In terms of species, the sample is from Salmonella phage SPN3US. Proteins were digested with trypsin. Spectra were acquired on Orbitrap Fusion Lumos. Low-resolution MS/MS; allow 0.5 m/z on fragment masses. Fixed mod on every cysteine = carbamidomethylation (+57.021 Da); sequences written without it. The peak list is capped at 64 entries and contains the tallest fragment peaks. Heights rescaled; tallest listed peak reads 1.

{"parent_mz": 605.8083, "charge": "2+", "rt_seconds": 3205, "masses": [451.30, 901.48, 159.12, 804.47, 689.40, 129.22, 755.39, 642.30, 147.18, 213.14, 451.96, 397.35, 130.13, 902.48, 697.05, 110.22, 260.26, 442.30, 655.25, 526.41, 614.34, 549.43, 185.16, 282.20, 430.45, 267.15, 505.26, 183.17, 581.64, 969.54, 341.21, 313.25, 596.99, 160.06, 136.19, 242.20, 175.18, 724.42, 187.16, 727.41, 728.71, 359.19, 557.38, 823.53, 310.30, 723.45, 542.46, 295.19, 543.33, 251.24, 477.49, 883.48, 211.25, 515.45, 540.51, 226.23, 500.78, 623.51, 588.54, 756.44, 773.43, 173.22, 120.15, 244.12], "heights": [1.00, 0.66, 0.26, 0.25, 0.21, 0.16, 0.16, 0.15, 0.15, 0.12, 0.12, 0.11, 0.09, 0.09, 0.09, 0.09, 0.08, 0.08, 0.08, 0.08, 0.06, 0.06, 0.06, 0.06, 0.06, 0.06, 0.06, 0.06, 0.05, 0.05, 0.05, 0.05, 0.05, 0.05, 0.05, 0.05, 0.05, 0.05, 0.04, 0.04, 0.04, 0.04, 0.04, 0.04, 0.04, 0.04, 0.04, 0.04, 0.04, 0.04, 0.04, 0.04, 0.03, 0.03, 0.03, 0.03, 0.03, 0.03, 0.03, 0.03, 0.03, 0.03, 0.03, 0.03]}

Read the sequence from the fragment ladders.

The precursor m/z of 605.8083 at charge 2+ translates to a neutral mass of 1209.602 Da.

y series, read from the C-terminus, starting from water plus a proton (19.018):
y1 147.18: +128.16 = K/Q
y2 260.26: +113.08 = L/I
y3 397.35: +137.09 = H
y4 526.41: +129.06 = E
y5 689.40: +162.99 = Y
y6 804.47: +115.07 = D
y7 901.48: +97.01 = P
Last y ion to whole peptide (MH+): 309.13 = unidentified residues

The b ladder begins at 1.007 (a proton) and is read from the N-terminus:
b2 211.25: +210.24 = a gap that fits L/I + P (order open)
b3 310.30: +99.05 = V

These steps get as far as [gap 210.24]VPDYEHL(K/Q), leaving the gaps open. I and L are not distinguished.

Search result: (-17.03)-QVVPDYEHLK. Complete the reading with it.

- (-17.03)-QV: calculated 210.100, observed 210.24
Calculated mass 1209.603 Da; observed 1209.602 Da.

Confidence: 0.99
Annotation:
147.18,y1
260.26,y2
397.35,y3
526.41,y4
689.40,y5
804.47,y6
901.48,y7
451.30,y7++
500.78,y8++
211.25,b2
310.30,b3
129.22,y1-H2O
242.20,y2-H2O
883.48,y7-H2O
505.26,b5-NH3
183.17,a2
282.20,a3
110.22,imm. H
136.19,imm. Y
902.48,y7 isotope